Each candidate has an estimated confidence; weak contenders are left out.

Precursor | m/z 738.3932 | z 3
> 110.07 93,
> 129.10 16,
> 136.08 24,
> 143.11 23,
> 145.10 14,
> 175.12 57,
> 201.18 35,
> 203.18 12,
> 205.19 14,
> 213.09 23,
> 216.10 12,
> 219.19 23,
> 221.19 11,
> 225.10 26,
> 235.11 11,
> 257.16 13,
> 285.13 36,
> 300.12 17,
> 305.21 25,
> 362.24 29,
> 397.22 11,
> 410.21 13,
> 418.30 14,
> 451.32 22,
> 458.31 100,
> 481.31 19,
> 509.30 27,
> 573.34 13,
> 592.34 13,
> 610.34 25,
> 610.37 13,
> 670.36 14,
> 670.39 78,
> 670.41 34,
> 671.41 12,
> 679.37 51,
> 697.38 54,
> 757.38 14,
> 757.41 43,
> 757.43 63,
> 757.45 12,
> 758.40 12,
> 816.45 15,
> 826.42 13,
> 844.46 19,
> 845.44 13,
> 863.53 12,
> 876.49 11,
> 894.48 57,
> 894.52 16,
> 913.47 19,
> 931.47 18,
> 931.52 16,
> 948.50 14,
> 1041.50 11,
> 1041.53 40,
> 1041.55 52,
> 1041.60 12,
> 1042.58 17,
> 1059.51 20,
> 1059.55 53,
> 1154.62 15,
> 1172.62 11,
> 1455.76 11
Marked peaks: y1 at 175.12, y4 at 458.31, y5 at 573.34, y6 at 670.39, y7 at 757.41, y8 at 894.48, y9 at 1041.55, y10 at 1154.62, b1 at 362.24, b2 at 509.30, b3 at 610.34, b4 at 697.38, b5 at 844.46, b6 at 931.47, b7 at 1059.55, b8 at 1172.62, y2-NH3 at 257.16, b3-H2O at 592.34, b4-H2O at 679.37, b5-H2O at 826.42, b6-H2O at 913.47, b7-H2O at 1041.53, a2 at 481.31, internal PD at 213.09, internal SQ at 216.10, internal SF at 235.11, internal FH at 285.13, internal SPD at 300.12, imm. H at 110.07, intact tag at 305.21
Match: (itraq8)-GFTSFSQIFHSPDLAVR
Certainty: 0.99
Other contenders: none
Formula: C95[13C]7H153N26[15N]O28
Calculated mass: 2212.1584 Da
Error: -0.3 ppm
Matched intensity: 63%
Bonds covered: 14 of 16
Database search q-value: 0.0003
Precursor neutral mass: 2212.158 Da

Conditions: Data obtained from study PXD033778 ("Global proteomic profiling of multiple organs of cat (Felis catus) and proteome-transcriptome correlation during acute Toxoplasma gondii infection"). The sample analysed here came from Felis catus. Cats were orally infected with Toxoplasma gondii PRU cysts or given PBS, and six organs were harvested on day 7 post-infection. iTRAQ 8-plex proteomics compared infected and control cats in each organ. Experimental condition: time: 7 days post-infection. Enzyme used for proteolysis: trypsin. Mass spectrometer used: TripleTOF 5600.